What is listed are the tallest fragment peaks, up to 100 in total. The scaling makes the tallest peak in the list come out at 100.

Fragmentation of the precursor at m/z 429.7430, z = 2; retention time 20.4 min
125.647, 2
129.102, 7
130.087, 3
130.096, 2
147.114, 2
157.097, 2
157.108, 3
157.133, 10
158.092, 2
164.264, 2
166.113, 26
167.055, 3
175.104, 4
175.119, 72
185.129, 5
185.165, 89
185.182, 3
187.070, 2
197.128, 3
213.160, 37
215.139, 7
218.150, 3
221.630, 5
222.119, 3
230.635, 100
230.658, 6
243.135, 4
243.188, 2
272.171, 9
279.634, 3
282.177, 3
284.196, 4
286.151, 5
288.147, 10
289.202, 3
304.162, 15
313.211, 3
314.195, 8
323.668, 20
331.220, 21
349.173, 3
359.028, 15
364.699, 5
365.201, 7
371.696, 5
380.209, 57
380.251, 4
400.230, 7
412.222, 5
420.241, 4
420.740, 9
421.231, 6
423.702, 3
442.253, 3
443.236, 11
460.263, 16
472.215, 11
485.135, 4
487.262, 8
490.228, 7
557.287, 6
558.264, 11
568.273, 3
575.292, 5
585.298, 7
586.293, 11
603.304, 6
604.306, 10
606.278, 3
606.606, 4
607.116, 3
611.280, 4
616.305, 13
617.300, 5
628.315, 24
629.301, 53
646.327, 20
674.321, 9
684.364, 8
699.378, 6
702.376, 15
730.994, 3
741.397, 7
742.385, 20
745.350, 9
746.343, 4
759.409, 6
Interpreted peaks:
m/z 185.165: a2
m/z 175.119: y1
m/z 380.209: y6++
m/z 629.301: y5-NH3
m/z 213.160: b2
m/z 628.315: y5-H2O
m/z 742.385: y6-NH3
m/z 323.668: y5++
m/z 646.327: y5
m/z 304.162: y2
m/z 472.215: y4-H2O
m/z 420.740: precursor-H2O++
m/z 684.364: b6
m/z 490.228: y4
m/z 741.397: y6-H2O
m/z 421.231: precursor-NH3++
m/z 759.409: y6
m/z 286.151: y2-H2O
m/z 371.696: y6-NH3++
m/z 157.108: y1-H2O
m/z 187.070: internal EG
m/z 158.092: y1-NH3
Top hit: VLREGER
Probability: 55%
Could also be: VIERGER (confidence 30%)
Measured neutral mass: 857.471 Da

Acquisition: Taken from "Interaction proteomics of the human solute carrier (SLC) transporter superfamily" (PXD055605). The material is from Homo sapiens. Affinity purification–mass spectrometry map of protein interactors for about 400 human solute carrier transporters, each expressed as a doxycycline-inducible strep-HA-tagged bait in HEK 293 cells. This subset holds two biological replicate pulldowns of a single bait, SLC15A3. Digest: trypsin. The instrument in this experiment was Q Exactive; ions were fragmented by HCD.